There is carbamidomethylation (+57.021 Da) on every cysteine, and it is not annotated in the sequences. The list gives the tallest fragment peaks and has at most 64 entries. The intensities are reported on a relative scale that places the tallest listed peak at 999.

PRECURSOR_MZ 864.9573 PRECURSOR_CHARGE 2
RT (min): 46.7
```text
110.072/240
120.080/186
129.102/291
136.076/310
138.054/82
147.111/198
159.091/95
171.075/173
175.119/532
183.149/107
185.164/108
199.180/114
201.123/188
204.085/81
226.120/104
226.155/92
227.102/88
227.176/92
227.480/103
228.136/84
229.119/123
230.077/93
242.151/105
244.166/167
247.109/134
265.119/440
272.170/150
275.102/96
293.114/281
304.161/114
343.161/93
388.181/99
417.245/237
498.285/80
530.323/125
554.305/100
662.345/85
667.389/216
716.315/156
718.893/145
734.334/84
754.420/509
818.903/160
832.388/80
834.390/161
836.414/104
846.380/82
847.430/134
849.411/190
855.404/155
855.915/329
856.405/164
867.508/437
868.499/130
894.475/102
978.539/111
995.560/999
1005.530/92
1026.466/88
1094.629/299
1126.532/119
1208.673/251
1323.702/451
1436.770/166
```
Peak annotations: 110.072 imm H, 136.076 imm Y, 175.119 y(1), 199.180 internal IL-CO, 201.123 internal LS, 227.176 internal IL, 228.136 internal VQ, 229.119 internal LD, 230.077 internal DN, 242.151 internal QL, 265.119 a(2), 275.102 b(2)-H2O, 293.114 b(2), 304.161 y(2), 343.161 internal LDN, 417.245 y(3), 498.285 y(8)++, 530.323 y(4), 667.389 y(5), 718.893 y(12)++, 734.334 b(6), 754.420 y(6), 867.508 y(7), 978.539 y(8)-NH3, 995.560 y(8), 1094.629 y(9), 1208.673 y(10), 1323.702 y(11), 1436.770 y(12)
Sequence: EYLDNVQLSHILER [strong, 90%]
Molecular formula: C76H121N21O25
Cleavages seen: 12 of 13
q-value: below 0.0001
Protein match: ATP binding cassette subfamily D member 3 (ABCD3, A0A3Q1LG95)
Residues: 544-557
Organism: Bos taurus
Neutral mass: 1727.900 Da
Order taken from the database: E1-Y2

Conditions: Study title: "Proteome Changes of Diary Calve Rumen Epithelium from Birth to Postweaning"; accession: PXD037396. Species: Bos taurus. Protein cleavage by trypsin. For these measurements the instrument was Q Exactive HF and fragmentation was done by HCD.